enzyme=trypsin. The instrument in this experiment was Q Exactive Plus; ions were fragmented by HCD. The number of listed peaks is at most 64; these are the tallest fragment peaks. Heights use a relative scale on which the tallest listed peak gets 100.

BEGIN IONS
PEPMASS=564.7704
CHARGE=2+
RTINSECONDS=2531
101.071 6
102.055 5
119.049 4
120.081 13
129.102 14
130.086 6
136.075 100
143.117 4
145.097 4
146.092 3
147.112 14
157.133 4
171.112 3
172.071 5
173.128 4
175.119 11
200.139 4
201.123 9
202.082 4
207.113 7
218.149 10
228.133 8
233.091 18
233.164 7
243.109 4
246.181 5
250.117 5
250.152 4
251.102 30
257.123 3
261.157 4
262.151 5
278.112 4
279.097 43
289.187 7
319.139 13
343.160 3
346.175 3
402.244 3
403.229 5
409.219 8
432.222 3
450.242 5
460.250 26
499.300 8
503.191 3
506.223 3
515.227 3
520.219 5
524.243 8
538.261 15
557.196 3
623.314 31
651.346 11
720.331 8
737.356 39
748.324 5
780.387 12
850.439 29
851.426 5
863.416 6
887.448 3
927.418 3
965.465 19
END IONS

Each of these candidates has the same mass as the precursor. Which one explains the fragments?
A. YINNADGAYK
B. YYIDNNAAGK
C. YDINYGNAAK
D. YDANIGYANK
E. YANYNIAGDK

YDINYGNAAK, option C.

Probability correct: 99%
Peak assignments: 147.112 (y1) | 218.149 (y2) | 289.187 (y3) | 403.229 (y4) | 460.250 (y5) | 623.314 (y6) | 737.356 (y7) | 850.439 (y8) | 965.465 (y9) | 279.097 (b2) | 506.223 (b4) | 129.102 (y1-H2O) | 130.086 (y1-NH3) | 200.139 (y2-H2O) | 201.123 (y2-NH3) | 720.331 (y7-NH3) | 251.102 (a2) | 172.071 (internal GN) | 228.133 (internal IN) | 243.109 (internal GNA) | 250.117 (internal NY-CO) | 257.123 (internal NAA) | 278.112 (internal NY) | 343.160 (internal DIN) | 136.075 (Y immonium)